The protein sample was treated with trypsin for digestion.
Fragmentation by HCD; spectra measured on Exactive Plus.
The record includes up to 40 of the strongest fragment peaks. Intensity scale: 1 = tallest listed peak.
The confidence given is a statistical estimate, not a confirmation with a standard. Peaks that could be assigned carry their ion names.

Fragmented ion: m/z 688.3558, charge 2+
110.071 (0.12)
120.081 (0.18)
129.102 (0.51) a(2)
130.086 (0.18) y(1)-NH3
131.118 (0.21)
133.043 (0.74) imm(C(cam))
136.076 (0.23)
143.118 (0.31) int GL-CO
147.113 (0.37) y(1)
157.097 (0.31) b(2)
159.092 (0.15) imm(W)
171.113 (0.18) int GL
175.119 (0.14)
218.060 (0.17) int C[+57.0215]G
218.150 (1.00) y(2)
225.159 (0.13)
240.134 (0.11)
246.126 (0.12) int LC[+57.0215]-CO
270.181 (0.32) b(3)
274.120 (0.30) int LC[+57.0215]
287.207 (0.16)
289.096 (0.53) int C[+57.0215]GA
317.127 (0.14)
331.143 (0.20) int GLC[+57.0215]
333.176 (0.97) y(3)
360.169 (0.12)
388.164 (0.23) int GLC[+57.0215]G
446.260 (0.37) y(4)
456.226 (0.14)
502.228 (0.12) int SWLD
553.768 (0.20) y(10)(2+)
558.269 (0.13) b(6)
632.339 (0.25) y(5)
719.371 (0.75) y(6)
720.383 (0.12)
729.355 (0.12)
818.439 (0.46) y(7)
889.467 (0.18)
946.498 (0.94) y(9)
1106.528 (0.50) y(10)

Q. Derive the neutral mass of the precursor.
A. Computed: 1374.697 Da. Method: (m/z − 1.00728) × 2.

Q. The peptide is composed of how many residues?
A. 13 residues long.

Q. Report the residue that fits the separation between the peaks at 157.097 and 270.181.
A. A difference of 113.084 is observed; it matches leucine or isoleucine (L/I), residue mass 113.084.

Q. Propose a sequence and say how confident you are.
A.
  VGLC[+57.0215]GAVSWLDAK, probability 99%

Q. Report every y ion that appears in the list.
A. y1, y2, y3, y4, y5, y6, y7, y9 and y10.

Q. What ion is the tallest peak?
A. m/z 218.150 corresponds to y(2), i.e. the last 2 residues (AK), charge 1+.

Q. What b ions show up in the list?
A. b2, b3 and b6.

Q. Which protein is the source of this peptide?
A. Carbon monoxide dehydrogenase/acetyl-CoA synthase subunit alpha (P27988), residues 525 to 537 (shared; other genes: 2).